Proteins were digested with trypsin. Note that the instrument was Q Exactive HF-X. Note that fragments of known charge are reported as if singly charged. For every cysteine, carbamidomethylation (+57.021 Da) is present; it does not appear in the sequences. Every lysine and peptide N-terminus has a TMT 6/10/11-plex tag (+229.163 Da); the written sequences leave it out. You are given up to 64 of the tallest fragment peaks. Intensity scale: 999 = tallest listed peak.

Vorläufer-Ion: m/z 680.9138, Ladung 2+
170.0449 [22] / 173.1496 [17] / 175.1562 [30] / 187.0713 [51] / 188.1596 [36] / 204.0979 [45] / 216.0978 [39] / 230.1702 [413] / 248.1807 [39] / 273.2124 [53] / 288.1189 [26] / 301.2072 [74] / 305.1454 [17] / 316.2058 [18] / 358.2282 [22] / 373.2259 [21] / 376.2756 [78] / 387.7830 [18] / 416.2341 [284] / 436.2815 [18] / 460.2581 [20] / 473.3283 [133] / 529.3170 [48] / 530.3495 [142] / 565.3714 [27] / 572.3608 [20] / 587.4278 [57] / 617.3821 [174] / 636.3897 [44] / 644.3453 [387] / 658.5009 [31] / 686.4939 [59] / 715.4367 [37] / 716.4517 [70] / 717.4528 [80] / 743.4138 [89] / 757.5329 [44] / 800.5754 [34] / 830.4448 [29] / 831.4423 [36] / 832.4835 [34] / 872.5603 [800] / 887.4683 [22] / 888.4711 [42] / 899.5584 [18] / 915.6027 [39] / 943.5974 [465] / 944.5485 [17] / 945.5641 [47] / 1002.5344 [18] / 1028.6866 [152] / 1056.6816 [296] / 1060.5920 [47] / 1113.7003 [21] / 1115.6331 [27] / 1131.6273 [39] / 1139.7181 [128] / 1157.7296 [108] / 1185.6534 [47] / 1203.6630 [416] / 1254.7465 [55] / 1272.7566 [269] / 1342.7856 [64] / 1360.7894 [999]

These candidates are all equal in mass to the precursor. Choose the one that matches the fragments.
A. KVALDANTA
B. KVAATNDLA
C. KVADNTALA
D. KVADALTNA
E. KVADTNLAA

D (KVADALTNA). Matched b and y ion counts: 6 for A, 4 for B, 5 for C, 10 for D and 5 for E.

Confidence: 99%
Matched peaks: 187.0713 y2-NH3, 204.0979 y2, 230.1702 whole tag, 288.1189 y3-NH3, 305.1454 y3, 587.4278 b1, 636.3897 b8 2+, 658.5009 a2, 686.4939 b2, 757.5329 b3, 872.5603 b4, 915.6027 a5, 943.5974 b5, 1028.6866 a6, 1056.6816 b6, 1139.7181 b7-H2O, 1157.7296 b7, 1254.7465 b8-NH3